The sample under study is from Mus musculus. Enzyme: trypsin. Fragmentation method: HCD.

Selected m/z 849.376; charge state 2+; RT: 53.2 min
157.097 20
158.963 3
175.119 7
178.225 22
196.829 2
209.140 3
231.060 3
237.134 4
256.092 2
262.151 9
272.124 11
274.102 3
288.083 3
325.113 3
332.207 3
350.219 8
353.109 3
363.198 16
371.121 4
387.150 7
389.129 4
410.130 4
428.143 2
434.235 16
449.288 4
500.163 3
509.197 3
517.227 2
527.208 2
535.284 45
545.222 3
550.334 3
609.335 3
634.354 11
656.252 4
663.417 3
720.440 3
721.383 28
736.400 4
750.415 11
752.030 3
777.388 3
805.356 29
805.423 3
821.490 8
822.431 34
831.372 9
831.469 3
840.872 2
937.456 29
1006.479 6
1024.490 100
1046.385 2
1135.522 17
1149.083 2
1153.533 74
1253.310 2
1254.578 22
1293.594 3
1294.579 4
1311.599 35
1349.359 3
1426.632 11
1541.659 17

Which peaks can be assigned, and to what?
175.119: y1, 262.151: y2, 363.198: y3, 434.235: y4, 535.284: y5, 634.354: y6, 721.383: y7, 822.431: y8, 937.456: y9, 1024.490: y10, 1153.533: y11, 1254.578: y12, 1311.599: y13, 1426.632: y14, 1541.659: y15, 157.097: b2, 272.124: b3, 387.150: b4, 545.222: b6, 1006.479: y10-H2O, 1135.522: y11-H2O, 1293.594: y13-H2O, 1294.579: y13-NH3, 527.208: b6-H2O, 656.252: b7-H2O, 1046.385: b11-H2O, 517.227: a6, 231.060: internal-DD, 256.092: internal-DGT-H2O, 274.102: internal-DGT, 288.083: internal-DDG, 389.129: internal-DDGT

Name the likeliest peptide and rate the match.
GVDDGTESDTSVTATSR (99%)

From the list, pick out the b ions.
b2, b3, b4 and b6.

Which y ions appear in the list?
y1, y2, y3, y4, y5, y6, y7, y8, y9, y10, y11, y12, y13, y14 and y15.

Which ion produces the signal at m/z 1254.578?
Peak at m/z 1254.578, assigned y12: the last 12 residues (TESDTSVTATSR), charge 1+.

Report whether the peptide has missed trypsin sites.
None.